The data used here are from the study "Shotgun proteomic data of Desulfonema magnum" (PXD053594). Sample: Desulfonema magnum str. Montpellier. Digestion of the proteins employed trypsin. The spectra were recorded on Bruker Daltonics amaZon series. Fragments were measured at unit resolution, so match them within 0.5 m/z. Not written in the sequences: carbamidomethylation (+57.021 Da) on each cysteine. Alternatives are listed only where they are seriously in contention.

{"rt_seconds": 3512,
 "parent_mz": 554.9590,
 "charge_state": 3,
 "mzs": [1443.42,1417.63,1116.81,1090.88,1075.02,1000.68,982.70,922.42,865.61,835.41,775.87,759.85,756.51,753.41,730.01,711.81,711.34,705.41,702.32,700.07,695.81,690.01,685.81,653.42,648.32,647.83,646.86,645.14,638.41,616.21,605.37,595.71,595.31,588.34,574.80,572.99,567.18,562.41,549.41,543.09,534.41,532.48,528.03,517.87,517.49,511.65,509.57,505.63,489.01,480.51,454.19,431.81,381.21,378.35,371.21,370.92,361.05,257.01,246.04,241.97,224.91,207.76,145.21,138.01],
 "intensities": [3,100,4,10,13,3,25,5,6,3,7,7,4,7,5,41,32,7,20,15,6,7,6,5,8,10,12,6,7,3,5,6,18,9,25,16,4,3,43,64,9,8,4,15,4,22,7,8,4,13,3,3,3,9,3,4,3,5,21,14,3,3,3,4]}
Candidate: IQEFKDEQGNIDVK, probability 99%
PTMs: none; Formula: C72H115N19O26; Calculated mass: 1661.8261 Da; Share of listed intensity explained: 39%; Backbone bonds with an ion: 9 of 13; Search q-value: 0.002; Protein's organism: Desulfonema magnum
Interpreted peaks: [(224.91, "b2-NH3"), (241.97, "b2"), (246.04, "y2"), (361.05, "y3"), (370.92, "b3"), (378.35, "y7-H2O++"), (381.21, "b6++"), (572.99, "y10++"), (588.34, "y5"), (595.31, "b10++"), (645.14, "y6"), (646.86, "y11++"), (700.07, "b12-H2O++"), (702.32, "y12-H2O++"), (711.81, "y12++"), (1417.63, "b12")]